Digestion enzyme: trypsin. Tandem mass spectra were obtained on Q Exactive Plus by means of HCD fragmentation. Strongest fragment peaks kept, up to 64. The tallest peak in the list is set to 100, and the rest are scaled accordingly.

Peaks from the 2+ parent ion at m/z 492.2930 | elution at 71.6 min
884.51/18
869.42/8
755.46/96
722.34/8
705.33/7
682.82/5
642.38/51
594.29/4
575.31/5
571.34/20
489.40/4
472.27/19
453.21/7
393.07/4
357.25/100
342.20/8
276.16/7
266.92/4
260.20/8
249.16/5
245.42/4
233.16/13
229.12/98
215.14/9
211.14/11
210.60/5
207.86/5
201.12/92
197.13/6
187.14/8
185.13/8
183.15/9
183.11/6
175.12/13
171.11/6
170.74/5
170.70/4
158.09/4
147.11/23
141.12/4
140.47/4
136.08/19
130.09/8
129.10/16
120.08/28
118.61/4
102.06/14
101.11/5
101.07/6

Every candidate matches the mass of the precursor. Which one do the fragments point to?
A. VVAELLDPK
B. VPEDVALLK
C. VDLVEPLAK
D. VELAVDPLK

D, i.e. VELAVDPLK.

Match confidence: 0.99
Peak identities: 101.11 = immonium K; 102.06 = immonium E; 129.10 = y1-H2O; 130.09 = y1-NH3; 147.11 = y1; 171.11 = internal AV; 183.15 = internal PL-CO; 185.13 = internal LA; 201.12 = a2; 211.14 = internal PL; 229.12 = b2; 260.20 = y2; 342.20 = b3; 357.25 = y3; 472.27 = y4; 571.34 = y5; 642.38 = y6; 755.46 = y7; 884.51 = y8